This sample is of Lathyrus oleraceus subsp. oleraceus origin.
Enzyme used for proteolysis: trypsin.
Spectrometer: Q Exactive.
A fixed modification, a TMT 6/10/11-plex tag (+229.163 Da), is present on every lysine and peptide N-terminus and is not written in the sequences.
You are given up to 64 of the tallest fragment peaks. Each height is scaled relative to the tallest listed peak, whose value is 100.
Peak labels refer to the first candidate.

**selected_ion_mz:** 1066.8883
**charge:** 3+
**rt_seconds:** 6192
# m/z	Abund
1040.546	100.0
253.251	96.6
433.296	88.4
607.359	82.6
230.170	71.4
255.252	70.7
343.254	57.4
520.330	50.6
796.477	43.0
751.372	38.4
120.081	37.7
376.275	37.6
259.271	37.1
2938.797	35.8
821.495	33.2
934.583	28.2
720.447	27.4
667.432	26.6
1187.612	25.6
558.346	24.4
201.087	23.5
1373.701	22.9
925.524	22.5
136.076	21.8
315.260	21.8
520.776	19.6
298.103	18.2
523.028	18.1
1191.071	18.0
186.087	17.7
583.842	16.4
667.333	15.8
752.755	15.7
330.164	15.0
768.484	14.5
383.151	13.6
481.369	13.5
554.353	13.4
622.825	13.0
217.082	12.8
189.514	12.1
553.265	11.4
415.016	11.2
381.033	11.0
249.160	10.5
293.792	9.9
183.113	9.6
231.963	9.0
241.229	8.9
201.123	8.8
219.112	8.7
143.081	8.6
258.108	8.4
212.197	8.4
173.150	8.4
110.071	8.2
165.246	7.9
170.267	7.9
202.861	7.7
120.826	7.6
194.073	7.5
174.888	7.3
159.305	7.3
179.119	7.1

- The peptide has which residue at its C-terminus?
  Lysine, i.e. K.

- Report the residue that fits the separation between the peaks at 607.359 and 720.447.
  Delta = 113.088; match: leucine or isoleucine (L/I) (residue mass 113.084).

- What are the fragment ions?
  376.28  y1 +K
433.30  y2 +G
520.33  y3 +S
607.36  y4 +S
720.45  y5 +L
821.50  y6 +T
934.58  y7 +L
343.25  b1 +I
554.35  b3 +PN
667.43  b4 +L
796.48  b5 +E
925.52  b6 +E
1040.55  b7 +D
1187.61  b8 +F
315.26  a1
768.48  a5
143.08  int. AA
183.11  int. LS-H2O
186.09  int. GQ
201.09  int. EA
201.12  int. LS
217.08  int. SE
258.11  int. QE
330.16  int. LSE
120.08  F immonium
136.08  Y immonium
230.17  cleaved tag

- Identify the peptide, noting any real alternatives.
  - IPNLEEDFGQEAAEYLSELTLSSGK [high, 99%]

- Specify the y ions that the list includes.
  y1, y2, y3, y4, y5, y6 and y7.

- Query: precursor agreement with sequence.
  theoretical_mz=1066.8868; error=+1.4 ppm.

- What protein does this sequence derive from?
  Translin-1 (KIW84_051820, A0A9D5AE82, Pisum sativum), residues 989 to 1013; the same sequence is also encoded elsewhere (other genes: 3).

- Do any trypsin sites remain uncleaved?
  No.